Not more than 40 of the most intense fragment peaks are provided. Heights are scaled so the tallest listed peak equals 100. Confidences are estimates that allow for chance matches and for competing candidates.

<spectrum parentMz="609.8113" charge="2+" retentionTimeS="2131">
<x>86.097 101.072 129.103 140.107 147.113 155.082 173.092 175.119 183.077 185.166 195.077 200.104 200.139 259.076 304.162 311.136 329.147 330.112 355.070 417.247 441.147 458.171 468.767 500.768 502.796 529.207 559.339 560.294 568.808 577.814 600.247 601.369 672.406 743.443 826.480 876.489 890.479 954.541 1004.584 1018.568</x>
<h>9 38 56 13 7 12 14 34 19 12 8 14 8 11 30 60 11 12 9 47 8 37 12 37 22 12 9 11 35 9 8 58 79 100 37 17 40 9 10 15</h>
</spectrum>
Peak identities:
y6+	743.44
y5+	672.41
b3-H2O+	311.14
y4+	601.37
y3+	417.25
y7+	890.48
Q immonium	101.07
b4-H2O+	458.17
y8-H2O++	500.77
y7-CH4SO+	826.48
y1+	175.12
y2+	304.16
b2-H2O+	183.08
a2+	173.09
internal AQ	200.10
b5-H2O+	529.21
b3+	329.15
L/I immonium	86.10
p-CH4SO++	577.81
y8-CH4SO+	954.54
b6-H2O+	600.25
Putative peptide: EAQM(+15.99)AAK(+56.03)LER
Match probability: 0.90
Not ruled out: nothing close
PTMs: oxidation on M4 and propionylation on K7
Molecular formula: C50H87N15O18S
Share of listed intensity explained: 71%
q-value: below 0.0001
Protein: Stathmin (STMN1, P16949)
Residues: 113-122
Taxon: Homo sapiens
Order not shown by the fragments: E1-Q3

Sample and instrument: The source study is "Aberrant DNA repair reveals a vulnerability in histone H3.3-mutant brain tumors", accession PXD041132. Source species: Homo sapiens. The digest was prepared with trypsin. The mass spectrometer used was Q Exactive HF, with HCD as the fragmentation method.